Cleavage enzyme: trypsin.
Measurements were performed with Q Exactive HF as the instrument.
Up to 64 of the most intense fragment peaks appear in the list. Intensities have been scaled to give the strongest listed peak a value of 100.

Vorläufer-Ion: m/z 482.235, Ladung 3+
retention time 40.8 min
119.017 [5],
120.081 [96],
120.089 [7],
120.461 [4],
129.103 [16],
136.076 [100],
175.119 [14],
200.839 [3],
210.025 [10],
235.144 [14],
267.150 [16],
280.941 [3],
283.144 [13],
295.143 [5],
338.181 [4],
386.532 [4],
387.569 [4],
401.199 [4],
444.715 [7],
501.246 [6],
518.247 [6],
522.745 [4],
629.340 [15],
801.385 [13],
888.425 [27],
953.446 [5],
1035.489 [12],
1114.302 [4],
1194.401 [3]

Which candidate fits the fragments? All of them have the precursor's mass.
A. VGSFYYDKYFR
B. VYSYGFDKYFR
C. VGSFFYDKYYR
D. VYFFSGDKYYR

Final answer: D, VYFFSGDKYYR. The number of matched b and y ions is 1 for A, 1 for B, 4 for C and 10 for D.

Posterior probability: 99%
Marked peaks: y1 at 175.119; y2 at 338.181; y3 at 501.246; y4 at 629.340; y6 at 801.385; y6++ at 401.199; y7 at 888.425; y7++ at 444.715; y8 at 1035.489; y8++ at 518.247; a2 at 235.144; int. FF-CO at 267.150; int. FF at 295.143; imm(F) at 120.081; imm(Y) at 136.076